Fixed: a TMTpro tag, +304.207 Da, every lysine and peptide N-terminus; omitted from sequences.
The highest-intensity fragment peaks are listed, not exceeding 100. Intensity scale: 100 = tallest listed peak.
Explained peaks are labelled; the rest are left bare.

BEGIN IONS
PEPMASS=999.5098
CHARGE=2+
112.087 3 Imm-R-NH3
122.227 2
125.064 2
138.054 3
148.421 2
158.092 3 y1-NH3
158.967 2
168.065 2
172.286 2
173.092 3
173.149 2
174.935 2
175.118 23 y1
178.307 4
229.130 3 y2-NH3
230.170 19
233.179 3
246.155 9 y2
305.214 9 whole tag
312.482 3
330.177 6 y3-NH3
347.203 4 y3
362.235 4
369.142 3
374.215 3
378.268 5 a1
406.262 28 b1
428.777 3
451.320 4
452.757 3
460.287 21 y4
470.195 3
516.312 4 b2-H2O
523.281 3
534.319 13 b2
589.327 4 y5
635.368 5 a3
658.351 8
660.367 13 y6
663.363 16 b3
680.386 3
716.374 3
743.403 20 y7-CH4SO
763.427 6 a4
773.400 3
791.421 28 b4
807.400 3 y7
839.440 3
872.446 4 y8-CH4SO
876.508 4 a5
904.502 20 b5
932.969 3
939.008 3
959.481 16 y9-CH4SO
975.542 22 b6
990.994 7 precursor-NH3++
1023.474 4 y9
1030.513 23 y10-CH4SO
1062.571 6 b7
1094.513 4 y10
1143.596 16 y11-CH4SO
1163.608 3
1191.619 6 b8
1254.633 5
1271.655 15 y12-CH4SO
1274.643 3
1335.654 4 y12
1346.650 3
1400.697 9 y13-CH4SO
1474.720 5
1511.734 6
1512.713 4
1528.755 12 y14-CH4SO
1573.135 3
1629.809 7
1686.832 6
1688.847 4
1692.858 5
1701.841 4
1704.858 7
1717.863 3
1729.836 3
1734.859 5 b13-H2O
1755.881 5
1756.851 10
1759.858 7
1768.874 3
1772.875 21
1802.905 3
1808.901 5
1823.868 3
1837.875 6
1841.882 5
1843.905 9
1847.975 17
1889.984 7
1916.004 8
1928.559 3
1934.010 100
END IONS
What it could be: {"TQEQLASEM(ox)AELTAR": "very strong, 99%"}
Calculated monoisotopic mass: 1997.0060 Da
Intensity explained: 51%
Backbone bonds with an ion: 14 of 14
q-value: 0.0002
Source protein: Moesin (Msn, P26041)

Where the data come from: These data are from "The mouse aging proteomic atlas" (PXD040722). organism=Mus musculus. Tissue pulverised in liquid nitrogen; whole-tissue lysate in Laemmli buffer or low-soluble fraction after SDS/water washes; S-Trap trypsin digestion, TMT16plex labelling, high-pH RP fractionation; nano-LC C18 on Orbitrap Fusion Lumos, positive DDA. Experimental condition: strain: C57BL/6J; genotype: wild type; mixed in run: ages 6, 15, 24 and 30 months. The peptides result from digestion with trypsin. Data were collected on Orbitrap Fusion Lumos.